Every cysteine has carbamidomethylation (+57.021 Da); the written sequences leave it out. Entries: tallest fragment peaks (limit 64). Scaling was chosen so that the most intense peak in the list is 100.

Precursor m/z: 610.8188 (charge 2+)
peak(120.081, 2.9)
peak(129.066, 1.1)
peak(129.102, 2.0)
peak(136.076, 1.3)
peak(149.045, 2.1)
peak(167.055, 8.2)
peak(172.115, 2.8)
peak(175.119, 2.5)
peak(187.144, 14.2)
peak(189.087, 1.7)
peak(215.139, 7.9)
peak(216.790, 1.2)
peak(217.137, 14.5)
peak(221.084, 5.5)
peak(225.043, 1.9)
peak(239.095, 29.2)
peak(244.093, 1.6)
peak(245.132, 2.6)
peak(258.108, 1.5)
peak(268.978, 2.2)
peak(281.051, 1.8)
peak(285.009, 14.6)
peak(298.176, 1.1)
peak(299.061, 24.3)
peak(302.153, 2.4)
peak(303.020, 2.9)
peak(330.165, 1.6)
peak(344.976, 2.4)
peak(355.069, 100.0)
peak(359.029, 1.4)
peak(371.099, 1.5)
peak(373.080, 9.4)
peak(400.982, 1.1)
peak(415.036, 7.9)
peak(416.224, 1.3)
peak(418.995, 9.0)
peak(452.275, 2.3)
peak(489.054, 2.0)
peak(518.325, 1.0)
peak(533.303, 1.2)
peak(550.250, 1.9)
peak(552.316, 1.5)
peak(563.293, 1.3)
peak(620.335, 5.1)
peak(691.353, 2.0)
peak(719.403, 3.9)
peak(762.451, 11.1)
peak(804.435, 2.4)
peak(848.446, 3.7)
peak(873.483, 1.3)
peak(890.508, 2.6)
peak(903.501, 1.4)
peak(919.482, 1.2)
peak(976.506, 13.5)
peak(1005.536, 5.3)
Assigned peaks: y1 +R at 175.12; y5 at 533.30; y6 +S at 620.34; y7 +V at 719.40; y8 +E at 848.45; y9 +A at 919.48; y10 +G at 976.51; b2 +MI at 245.13; b3 +G at 302.15; a2 at 217.14
Putative peptide: MIGAEVSSALSR
How sure: 90%
Mods: none
Formula: C50H89N15O18S
Calculated monoisotopic mass: 1219.6231 Da
Precursor mass error: -0.0 ppm
Share of listed intensity explained: 14%
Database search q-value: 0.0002
Taxon: Phaffia rhodozyma
Precursor neutral mass: 1219.623 Da
Probably co-isolated: TLDQPIYLTR/2 at m/z 610.34, with b2 at 215.14; b3 at 330.17; y4 at 552.32; y6 at 762.45; y7 at 890.51; y8 at 1005.54

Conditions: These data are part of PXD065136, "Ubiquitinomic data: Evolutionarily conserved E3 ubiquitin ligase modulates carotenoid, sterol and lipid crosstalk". The sample originates from Phaffia rhodozyma. enzyme=trypsin. Peptides were fragmented with HCD and the spectra were recorded on Q Exactive HF-X.